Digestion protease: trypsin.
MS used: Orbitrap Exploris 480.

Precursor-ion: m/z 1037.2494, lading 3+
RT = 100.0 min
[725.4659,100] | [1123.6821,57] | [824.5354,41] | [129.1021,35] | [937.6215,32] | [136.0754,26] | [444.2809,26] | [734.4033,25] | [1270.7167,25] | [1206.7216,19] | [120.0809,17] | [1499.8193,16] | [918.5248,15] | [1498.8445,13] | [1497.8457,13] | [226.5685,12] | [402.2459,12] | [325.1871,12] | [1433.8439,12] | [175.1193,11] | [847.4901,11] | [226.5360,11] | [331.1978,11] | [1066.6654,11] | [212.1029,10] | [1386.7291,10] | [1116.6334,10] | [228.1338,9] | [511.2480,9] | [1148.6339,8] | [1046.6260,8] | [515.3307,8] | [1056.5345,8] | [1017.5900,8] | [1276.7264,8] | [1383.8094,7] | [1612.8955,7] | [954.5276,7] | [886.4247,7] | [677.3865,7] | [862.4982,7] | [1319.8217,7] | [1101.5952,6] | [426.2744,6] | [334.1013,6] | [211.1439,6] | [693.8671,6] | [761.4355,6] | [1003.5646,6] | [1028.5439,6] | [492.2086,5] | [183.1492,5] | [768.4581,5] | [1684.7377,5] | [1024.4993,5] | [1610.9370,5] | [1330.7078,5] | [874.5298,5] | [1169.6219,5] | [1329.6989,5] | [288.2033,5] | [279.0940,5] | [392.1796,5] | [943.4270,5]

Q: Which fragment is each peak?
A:
* 175.12 = y1 +R
* 288.20 = y2 +L
* 402.25 = y3 +N
* 515.33 = y4 +I
* 725.47 = y6 +PI
* 824.54 = y7 +V
* 937.62 = y8 +I
* 1066.67 = y9 +E
* 1123.68 = y10 +G
* 1270.72 = y11 +M(ox)
* 1383.81 = y12 +L
* 1497.85 = y13 +N
* 1610.94 = y14 +I
* 1003.56 = y27+++
* 331.20 = b3 +TTK
* 444.28 = b4 +I
* 768.46 = b7 +PNI
* 954.53 = b9 +AD
* 1101.60 = b10 +F
* 1329.70 = b12 +VE
* 1386.73 = b13 +G
* 693.87 = b13++
* 1499.82 = b14 +I
* 1612.90 = b15 +I
* 1206.72 = y11-CH4SO
* 1433.84 = y13-CH4SO
* 426.27 = b4-H2O
* 183.15 = IP-CO internal
* 211.14 = IP internal
* 212.10 = PN internal
* 228.13 = NI internal
* 325.19 = IPN internal
* 511.25 = PNIAD internal
* 120.08 = Imm-F
* 1330.71 = b12 isotope
* 1498.84 = y13 isotope

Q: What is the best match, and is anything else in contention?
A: TTKIPNIADFVEGIINLM(ox)GEIVPIINLR - 0.99
Probably mixed in: KYDLLDEFMVDDAEYIMVALGSTAGTIK [z=3] - y7 677.39, y8 734.40, y9 847.49, y10 918.52, y11 1017.59, b8 1024.50, y12 1148.63, b14 1684.74